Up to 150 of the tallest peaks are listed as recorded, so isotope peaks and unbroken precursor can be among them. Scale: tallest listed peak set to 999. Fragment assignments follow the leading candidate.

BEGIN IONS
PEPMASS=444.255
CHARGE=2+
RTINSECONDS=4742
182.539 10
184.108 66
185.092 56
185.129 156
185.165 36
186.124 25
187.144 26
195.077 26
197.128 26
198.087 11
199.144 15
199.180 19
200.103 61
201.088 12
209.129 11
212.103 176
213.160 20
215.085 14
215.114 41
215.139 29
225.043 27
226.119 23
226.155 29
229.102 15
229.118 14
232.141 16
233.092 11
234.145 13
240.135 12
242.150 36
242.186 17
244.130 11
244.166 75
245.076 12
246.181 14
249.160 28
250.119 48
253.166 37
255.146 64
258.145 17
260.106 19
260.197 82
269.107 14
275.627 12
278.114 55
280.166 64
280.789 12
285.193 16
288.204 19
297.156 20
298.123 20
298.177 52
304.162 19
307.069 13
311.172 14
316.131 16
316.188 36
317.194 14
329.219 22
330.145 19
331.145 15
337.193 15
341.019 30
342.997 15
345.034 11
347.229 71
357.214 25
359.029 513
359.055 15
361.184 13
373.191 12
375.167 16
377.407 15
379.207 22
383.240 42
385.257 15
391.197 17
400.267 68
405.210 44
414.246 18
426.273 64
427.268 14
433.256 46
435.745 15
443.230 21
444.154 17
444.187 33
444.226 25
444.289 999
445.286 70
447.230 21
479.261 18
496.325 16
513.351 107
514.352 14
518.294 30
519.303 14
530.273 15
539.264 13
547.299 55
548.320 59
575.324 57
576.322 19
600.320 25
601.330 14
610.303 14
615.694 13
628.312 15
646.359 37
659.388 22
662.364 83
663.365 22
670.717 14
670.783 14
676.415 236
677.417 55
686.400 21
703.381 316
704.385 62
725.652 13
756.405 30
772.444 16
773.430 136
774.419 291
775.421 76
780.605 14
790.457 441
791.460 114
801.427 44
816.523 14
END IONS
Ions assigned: y(7) at 703.381, y(8) at 774.419, b(2) at 185.129, y(2) at 260.197, y(8) isotope at 775.421, y(3) at 347.229, y(4)-H2O at 426.273, PSL-H2O internal at 280.166, y(7) isotope at 704.385, AGA internal at 200.103, y(5) at 575.324, PSL internal at 298.177, y(6) at 646.359, b(3) at 242.150, y(8)-H2O at 756.405, a(7) at 600.320, y(3)-H2O at 329.219, MPS-H2O internal at 298.123, y(5) isotope at 576.322, GAM internal at 260.106, y(2)-H2O at 242.186, MPS internal at 316.131, prec-NH3++ at 435.745, AGAM internal at 331.145, b(7) at 628.312, b(7)-H2O at 610.303
Proposed sequence: IAGAMPSLK (99%)
Modified residues: none
Theoretical neutral mass: 886.4946 Da
Intensity explained: 24%
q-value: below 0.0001
From protein: Arginine biosynthesis bifunctional protein ArgJ (argJ, P59611)
Species: Chlorobaculum tepidum

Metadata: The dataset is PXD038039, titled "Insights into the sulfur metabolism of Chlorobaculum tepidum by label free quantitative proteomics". Taxonomy: Chlorobaculum tepidum TLS. The sample: material: whole cell lysate; time: 40 hours post incubation. Enzyme used for proteolysis: trypsin. MS2 fragmentation method: HCD.